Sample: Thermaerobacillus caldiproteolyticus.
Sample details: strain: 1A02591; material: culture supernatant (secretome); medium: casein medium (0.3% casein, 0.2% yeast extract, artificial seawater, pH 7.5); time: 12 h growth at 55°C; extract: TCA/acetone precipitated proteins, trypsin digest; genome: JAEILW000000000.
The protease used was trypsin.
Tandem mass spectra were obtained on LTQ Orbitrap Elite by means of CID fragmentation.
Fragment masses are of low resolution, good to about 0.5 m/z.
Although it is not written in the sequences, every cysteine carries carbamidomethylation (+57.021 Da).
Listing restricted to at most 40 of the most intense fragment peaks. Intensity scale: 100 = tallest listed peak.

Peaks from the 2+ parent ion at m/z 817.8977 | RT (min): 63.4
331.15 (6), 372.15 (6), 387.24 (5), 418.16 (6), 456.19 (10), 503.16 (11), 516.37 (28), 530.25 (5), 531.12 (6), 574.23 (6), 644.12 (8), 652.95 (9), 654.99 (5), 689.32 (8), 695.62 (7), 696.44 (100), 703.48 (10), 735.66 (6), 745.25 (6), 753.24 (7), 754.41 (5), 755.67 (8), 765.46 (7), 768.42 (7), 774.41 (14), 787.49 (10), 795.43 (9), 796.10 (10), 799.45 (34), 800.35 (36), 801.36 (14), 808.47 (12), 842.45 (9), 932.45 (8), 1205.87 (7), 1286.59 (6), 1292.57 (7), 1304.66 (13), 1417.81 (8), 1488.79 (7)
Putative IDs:
- TNDVAGDGTTTATVLAQ (moderate, 75%)
Fragment assignments: {"331.15": "b3", "530.25": "a6", "703.48": "y7", "787.49": "y8-NH3", "932.45": "b10", "1286.59": "b14-H2O", "1304.66": "b14 or y14", "1417.81": "b15", "1488.79": "b16"}